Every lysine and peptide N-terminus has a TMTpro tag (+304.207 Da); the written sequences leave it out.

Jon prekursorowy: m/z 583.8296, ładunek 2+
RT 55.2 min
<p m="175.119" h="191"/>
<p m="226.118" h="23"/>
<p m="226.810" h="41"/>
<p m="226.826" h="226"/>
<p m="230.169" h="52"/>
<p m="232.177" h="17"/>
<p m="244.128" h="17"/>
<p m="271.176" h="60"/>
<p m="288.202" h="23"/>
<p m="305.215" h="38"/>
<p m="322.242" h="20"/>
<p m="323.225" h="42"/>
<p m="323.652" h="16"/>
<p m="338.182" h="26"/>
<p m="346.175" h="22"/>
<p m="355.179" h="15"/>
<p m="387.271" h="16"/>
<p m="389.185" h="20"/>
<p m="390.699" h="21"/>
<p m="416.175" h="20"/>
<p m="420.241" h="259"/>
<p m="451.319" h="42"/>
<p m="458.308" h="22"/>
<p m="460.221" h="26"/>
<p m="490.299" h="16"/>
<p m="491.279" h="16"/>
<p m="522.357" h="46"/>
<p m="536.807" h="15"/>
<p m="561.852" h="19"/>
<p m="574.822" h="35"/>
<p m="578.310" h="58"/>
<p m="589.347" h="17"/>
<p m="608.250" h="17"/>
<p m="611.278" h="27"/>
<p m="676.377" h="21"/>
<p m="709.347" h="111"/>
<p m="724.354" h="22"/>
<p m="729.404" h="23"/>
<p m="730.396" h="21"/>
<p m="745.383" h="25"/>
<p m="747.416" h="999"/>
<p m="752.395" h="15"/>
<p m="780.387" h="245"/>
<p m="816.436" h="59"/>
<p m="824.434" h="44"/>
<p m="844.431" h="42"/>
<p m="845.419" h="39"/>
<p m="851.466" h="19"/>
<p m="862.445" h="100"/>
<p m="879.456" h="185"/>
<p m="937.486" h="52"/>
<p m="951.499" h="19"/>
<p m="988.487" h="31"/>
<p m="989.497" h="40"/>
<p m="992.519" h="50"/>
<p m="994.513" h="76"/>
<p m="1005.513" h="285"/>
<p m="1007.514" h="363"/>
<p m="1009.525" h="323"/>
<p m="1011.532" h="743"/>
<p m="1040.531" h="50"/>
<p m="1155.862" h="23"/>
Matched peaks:
175.119,y1 +R
288.202,y2 +L
387.271,y3 +V
458.308,y4 +A
589.347,y5 +M
676.377,y6 +S
747.416,y7 +A
420.241,b1 +N[Deamidated]
491.279,b2 +A
578.310,b3 +S
709.347,b4 +M
780.387,b5 +A
879.456,b6 +V
271.176,y2-NH3
729.404,y7-H2O
730.396,y7-NH3
752.395,a5
851.466,a6
574.822,precursor-H2O²⁺
389.185,internal SMAV
305.215,tag ion
Leading candidate: N[Deamidated]ASMAVLR, 0.99
Precursor error: -0.3 ppm | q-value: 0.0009

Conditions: The sample was digested using trypsin. Spectrometer: Orbitrap Fusion Lumos.